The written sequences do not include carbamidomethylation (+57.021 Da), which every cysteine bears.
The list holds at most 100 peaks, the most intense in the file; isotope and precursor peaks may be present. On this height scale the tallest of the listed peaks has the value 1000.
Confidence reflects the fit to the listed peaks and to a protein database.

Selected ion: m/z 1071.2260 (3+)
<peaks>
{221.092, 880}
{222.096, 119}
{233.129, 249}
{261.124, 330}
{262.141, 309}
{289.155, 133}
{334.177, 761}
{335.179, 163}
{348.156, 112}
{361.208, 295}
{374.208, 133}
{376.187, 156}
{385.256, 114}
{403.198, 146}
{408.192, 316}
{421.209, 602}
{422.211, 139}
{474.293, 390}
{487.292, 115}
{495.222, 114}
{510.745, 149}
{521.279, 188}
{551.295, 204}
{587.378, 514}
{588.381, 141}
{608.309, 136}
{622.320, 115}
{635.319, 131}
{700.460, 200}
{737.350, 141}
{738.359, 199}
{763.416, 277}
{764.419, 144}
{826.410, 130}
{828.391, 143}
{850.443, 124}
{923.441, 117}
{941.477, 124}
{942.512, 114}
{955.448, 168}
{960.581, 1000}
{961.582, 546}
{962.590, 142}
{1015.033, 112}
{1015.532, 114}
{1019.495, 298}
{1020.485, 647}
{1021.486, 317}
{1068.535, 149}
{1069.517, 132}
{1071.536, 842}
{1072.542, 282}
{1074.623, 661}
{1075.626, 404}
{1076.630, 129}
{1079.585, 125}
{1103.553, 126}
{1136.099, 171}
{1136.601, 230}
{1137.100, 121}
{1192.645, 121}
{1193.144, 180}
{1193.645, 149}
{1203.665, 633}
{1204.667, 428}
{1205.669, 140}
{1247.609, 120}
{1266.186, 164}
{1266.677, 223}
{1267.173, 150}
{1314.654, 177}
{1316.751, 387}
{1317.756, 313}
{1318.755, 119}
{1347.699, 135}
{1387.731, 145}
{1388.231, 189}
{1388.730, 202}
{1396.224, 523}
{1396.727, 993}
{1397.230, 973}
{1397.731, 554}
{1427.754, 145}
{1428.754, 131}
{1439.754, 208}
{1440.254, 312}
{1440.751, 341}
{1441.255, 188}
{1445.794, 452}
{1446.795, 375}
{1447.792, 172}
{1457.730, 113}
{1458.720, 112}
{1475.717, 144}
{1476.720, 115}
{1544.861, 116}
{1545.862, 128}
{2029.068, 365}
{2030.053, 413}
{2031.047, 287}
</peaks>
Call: GYLSPYFINKPENGSVELENPYILLVDK [0.99]
Modified residues: none; Monoisotopic mass: 3210.6489 Da; Intensity explained: 79%; Cleavages seen: 19 of 27; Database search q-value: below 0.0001; Measured neutral mass: 3210.656 Da
Annotated peaks:
b2 221.09
b2 M+1 222.10
internal-PY-CO 233.13
internal-PY 261.12
y2 262.14
b3 334.18
b3 M+1 335.18
internal-SPY 348.16
y3 361.21
internal-PYI 374.21
b4-H2O 403.20
internal-PYF 408.19
b4 421.21
b4 M+1 422.21
y4 474.29
internal-PYIL 487.29
internal-SPYF 495.22
internal-PYFI 521.28
y5 587.38
y5 M+1 588.38
internal-PYFIN 635.32
y6 700.46
internal-PYFINK 763.42
internal-PYFINK M+1 764.42
b7 828.39
b8 941.48
y8 960.58
y8 M+1 961.58
y8 M+2 962.59
y18++ 1015.03
y18++ M+1 1015.53
b19++ 1069.52
y9 1074.62
y9 M+1 1075.63
y9 M+2 1076.63
y20++ 1136.10
y20++ M+1 1136.60
y20++ M+2 1137.10
y21++ 1192.65
y21++ M+1 1193.14
y21++ M+2 1193.65
y10 1203.67
y10 M+1 1204.67
y10 M+2 1205.67
b22-H2O++ 1247.61
y22++ 1266.19
y22++ M+1 1266.68
y22++ M+2 1267.17
y11 1316.75
y11 M+1 1317.76
y11 M+2 1318.76
y23++ 1347.70
y24-NH3++ 1387.73
y24-NH3++ M+1 1388.23
y24-NH3++ M+2 1388.73
y24++ 1396.22
y24++ M+1 1396.73
y24++ M+2 1397.23
y24++ M+3 1397.73
y25++ 1439.75
y25++ M+1 1440.25
y25++ M+2 1440.75
y25++ M+3 1441.26
y12 1445.79
y12 M+1 1446.80
y12 M+2 1447.79
y13 1544.86
y13 M+1 1545.86
y18 2029.07
y18 M+1 2030.05
y18 M+2 2031.05

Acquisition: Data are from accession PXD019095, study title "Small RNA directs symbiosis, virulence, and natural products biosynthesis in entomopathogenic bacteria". Biological source: Photorhabdus laumondii. The digest was prepared with trypsin. MS instrument: Q Exactive.